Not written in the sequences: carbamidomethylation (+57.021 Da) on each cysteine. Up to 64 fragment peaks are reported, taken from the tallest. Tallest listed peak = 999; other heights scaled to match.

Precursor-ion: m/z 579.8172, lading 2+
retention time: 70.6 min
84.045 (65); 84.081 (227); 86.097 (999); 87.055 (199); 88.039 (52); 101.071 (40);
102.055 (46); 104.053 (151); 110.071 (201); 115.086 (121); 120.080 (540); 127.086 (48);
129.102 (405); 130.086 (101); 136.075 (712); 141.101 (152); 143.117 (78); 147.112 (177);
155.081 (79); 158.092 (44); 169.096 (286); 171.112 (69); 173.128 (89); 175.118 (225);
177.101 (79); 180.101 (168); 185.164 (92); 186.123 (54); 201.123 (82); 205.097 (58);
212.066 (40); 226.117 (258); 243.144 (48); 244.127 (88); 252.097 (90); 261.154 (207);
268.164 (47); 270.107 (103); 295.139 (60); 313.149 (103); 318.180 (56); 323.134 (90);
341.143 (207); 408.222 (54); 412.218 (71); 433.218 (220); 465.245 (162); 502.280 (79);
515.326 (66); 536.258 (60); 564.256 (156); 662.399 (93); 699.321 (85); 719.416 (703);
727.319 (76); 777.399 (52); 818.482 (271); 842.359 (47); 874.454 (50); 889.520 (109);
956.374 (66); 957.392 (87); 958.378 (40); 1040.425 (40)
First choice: N[+0.9840]GPAVGFLQVR, confident
Modifications: deamidation on N1; Calculated mass: 1157.6193 Da; Backbone bonds with an ion: 6 of 10; From protein: DNA gyrase subunit A (gyrA, A0A0K2G694); Observed mass: 1157.620 Da; Residues the ladder does not order: N1-P3, L8-V10
Peak annotations:
175.118: y1
515.326: y4
662.399: y5
719.416: y6
818.482: y7
889.520: y8
270.107: b3
341.143: b4
158.092: y1-NH3
252.097: b3-H2O
323.134: b4-H2O
88.039: a1
313.149: a4
226.117: internal GPA
268.164: internal PAV
318.180: internal GFL
84.045: immonium Q-NH3
86.097: immonium L/I
101.071: immonium Q
120.080: immonium F

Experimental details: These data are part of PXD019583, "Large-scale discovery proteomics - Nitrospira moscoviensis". Species of origin: Nitrospira moscoviensis. Sample conditions: run type: fraction series; strain: M-1; genome: NZ_CP011801.1; material: cells; medium: NOB mineral salts medium with nitrite; setting: membrane bioreactor, steady state; extract: soluble protein fraction, high pH reversed-phase fractionated; fraction: high pH fraction 6. The protease used was trypsin. The measurements were made on Q Exactive.